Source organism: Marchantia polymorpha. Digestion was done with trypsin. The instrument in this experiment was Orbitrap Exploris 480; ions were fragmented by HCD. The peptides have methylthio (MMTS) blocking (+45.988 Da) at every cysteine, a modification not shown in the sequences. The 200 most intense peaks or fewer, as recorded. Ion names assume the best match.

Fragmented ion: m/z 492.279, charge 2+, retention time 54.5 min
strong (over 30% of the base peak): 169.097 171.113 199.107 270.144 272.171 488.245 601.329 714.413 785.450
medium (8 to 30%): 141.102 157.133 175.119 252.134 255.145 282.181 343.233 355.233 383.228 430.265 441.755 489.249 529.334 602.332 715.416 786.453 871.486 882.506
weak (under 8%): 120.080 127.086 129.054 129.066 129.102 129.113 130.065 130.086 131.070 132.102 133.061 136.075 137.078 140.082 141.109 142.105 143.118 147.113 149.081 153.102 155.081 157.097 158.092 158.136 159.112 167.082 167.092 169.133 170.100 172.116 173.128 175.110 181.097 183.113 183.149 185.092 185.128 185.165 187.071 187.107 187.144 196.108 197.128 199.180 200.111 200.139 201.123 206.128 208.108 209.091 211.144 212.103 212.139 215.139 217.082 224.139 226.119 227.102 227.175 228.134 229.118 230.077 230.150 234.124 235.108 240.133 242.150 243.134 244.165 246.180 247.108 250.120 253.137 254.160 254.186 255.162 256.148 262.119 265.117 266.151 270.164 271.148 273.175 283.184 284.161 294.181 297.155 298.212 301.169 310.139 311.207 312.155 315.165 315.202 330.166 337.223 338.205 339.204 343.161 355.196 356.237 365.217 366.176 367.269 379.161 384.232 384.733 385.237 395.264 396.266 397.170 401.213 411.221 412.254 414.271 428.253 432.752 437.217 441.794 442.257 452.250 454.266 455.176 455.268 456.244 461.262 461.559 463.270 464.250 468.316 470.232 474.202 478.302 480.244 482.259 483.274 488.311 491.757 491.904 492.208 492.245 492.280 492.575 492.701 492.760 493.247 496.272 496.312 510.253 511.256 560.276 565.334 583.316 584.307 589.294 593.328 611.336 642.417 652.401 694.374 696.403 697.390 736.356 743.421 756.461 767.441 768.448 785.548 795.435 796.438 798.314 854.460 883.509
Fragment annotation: [(129.11, "immonium R"), (141.10, "int. PA-28"), (142.11, "int. PA-28+i"), (157.13, "int. AL-28"), (158.09, "y1-17"), (158.14, "int. AL-28+i"), (169.10, "int. PA"), (170.10, "int. PA+i"), (171.11, "a2"), (172.12, "a2+i"), (173.13, "int. LS-28"), (175.12, "y1"), (181.10, "b2-18"), (183.11, "int. LS-18"), (185.13, "int. AL"), (199.11, "b2"), (199.18, "int. LL-28"), (200.11, "b2+i"), (201.12, "int. LS"), (209.09, "int. EP-18"), (217.08, "int. SE"), (227.10, "int. EP"), (227.18, "int. LL"), (242.15, "a3"), (252.13, "b3-18"), (253.14, "b3-18+i"), (254.16, "y2-18"), (255.15, "y2-17"), (256.15, "y2-17+i"), (270.14, "b3"), (271.15, "b3+i"), (272.17, "y2"), (273.18, "y2+i"), (282.18, "int. PAL"), (283.18, "int. PAL+i"), (298.21, "int. ALL"), (301.17, "y5(2+)"), (312.16, "int. LSE-18"), (330.17, "int. LSE"), (355.23, "a4"), (356.24, "a4+i"), (365.22, "b4-18"), (383.23, "b4"), (384.23, "b4+i"), (385.24, "b4+2i"), (395.26, "int. PALL"), (396.27, "int. PALL+i"), (401.21, "y3"), (432.75, "y8-18(2+)"), (441.76, "y8(2+)"), (442.26, "y8(2+)+i"), (468.32, "a5"), (470.23, "y4-18"), (478.30, "b5-18"), (483.27, "parent-18(2+)"), (488.25, "y4"), (489.25, "y4+i"), (492.28, "parent(2+)"), (496.31, "b5"), (565.33, "b6-18"), (583.32, "y5-18"), (584.31, "y5-17"), (601.33, "y5"), (602.33, "y5+i"), (611.34, "int. PALLSE"), (694.37, "b7-18"), (696.40, "y6-18"), (697.39, "y6-17"), (714.41, "y6"), (715.42, "y6+i"), (767.44, "y7-18"), (785.45, "y7"), (786.45, "y7+i"), (882.51, "y8"), (883.51, "y8+i")]
Assignment: TPALLSEPR, firm, 99%
Molecular formula: C43H74N12O14
Calculated monoisotopic mass: 982.5447 Da
Share of listed intensity explained: 78%
Bonds covered: 8 of 8
Organism: Marchantia polymorpha
Observed mass: 982.543 Da
Stretches of unproven order: none